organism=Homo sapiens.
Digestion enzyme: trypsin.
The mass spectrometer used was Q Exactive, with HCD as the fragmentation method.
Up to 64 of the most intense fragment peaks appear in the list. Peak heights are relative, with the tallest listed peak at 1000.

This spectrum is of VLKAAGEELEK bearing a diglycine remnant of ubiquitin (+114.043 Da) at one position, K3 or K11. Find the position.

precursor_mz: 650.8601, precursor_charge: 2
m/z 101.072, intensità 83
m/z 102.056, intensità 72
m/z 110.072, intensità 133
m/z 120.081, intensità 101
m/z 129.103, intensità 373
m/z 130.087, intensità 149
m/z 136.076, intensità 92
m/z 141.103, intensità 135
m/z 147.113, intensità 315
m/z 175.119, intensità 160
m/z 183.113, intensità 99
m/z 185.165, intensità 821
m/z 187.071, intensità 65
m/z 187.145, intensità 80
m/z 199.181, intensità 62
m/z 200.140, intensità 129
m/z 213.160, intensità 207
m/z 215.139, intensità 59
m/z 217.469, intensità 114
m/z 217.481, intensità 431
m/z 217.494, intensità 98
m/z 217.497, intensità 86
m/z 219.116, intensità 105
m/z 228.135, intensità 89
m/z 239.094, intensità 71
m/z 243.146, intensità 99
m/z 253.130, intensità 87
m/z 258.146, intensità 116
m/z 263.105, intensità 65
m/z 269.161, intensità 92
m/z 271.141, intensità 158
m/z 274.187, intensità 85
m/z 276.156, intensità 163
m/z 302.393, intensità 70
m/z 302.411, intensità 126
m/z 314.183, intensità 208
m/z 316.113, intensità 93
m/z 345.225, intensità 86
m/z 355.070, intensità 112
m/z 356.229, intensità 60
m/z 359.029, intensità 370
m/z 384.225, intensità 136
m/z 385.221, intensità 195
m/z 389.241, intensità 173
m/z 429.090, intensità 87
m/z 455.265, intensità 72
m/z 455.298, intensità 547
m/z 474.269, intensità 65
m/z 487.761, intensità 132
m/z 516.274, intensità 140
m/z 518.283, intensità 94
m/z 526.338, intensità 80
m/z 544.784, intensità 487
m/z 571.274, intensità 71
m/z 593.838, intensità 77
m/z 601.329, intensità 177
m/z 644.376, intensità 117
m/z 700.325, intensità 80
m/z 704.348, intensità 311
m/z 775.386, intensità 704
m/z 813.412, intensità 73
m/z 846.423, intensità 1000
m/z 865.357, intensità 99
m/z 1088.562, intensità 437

VLK(+114.04)AAGEELEK, modified at K3. Compatible with b3 at 455.298, y7 at 775.386 and y8 at 846.423: K3. Not compatible: K11.

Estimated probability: 99%
Fragment assignments: y1 = 147.11, y2 = 276.16, y3 = 389.24, y4 = 518.28, y6 = 704.35, y7 = 775.39, y8 = 846.42, y9 = 1088.56, y9++ = 544.78, y10++ = 601.33, b2 = 213.16, b3 = 455.30, b4 = 526.34, y1-H2O = 129.10, y1-NH3 = 130.09, y2-H2O = 258.15, a2 = 185.17, int GE = 187.07, int K(+114.04)A = 314.18, int GEE = 316.11, int LK(+114.04) = 356.23, int K(+114.04)AA = 385.22, immonium E = 102.06